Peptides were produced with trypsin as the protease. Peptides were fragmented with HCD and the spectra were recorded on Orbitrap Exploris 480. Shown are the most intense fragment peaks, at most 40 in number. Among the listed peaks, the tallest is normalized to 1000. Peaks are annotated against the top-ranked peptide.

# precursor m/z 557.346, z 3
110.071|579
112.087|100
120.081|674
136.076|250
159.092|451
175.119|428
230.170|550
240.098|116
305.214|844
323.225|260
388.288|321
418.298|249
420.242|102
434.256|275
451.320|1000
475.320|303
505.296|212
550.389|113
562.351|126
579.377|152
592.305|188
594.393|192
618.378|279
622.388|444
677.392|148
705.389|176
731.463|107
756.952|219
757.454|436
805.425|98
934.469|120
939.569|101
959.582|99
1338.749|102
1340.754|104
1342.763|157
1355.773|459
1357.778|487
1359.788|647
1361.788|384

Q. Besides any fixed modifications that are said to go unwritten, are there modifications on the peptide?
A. Yes, a TMTpro tag on the N-terminus and a TMTpro tag on K8.

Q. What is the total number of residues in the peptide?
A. A total of 9 residues.

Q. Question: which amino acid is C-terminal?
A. R, arginine.

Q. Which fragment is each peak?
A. 175.119 (y1 +R) | 939.569 (y5) | 434.256 (b1 +[TMTpro]-E) | 505.296 (b2 +A) | 618.378 (b3 +L) | 731.463 (b4 +I) | 112.087 (imm(R-NH3)) | 120.081 (imm(F)) | 305.214 (intact tag)

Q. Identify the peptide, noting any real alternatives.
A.
* [TMTpro]-EALINAFK[TMTpro]R, high

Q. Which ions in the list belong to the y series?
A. y1 and y5.